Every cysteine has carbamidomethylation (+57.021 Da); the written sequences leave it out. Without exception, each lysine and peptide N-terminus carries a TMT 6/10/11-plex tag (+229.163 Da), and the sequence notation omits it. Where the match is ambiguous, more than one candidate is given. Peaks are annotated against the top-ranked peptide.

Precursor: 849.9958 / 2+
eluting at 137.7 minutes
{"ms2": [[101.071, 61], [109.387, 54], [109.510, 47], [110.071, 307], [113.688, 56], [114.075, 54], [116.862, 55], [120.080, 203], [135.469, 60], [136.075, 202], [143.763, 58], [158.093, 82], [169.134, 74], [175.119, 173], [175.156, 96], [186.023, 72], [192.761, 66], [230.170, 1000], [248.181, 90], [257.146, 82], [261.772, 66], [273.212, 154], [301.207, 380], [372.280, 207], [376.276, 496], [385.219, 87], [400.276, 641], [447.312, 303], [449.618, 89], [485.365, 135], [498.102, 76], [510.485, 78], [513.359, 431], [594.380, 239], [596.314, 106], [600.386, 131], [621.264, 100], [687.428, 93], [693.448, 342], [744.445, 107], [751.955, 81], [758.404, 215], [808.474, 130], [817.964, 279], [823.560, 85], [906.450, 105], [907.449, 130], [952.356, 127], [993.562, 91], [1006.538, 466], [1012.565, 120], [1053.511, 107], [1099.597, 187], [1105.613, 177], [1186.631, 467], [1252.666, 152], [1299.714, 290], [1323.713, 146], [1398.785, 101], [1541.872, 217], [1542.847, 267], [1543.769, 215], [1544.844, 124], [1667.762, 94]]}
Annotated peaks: [(376.276, "y1"), (447.312, "y2"), (594.380, "y3"), (693.448, "y4"), (808.474, "y5"), (1012.565, "y7"), (1099.597, "y8"), (1186.631, "y9"), (1299.714, "y10"), (1398.785, "y11"), (301.207, "b1"), (400.276, "b2"), (513.359, "b3"), (600.386, "b4"), (687.428, "b5"), (744.445, "b6"), (1006.538, "b8"), (1105.613, "b9"), (1252.666, "b10"), (1323.713, "b11"), (273.212, "a1"), (372.280, "a2"), (485.365, "a3"), (120.080, "immonium F"), (230.170, "cleaved tag")]
ID: AVISSGFDVFAK
Reliability: 99%
Elemental formula: C74[13C]8H129N15[15N]2O21
Calculated monoisotopic mass: 1697.9758 Da
Error: +0.7 ppm
Intensity explained: 62%
Neutral mass: 1697.977 Da
Order taken from the database: none

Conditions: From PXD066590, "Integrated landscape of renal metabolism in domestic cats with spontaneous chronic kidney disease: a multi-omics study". Biological source: Felis catus. The sample: material: kidney medulla. Digested with trypsin. The instrument used was Orbitrap Fusion Lumos.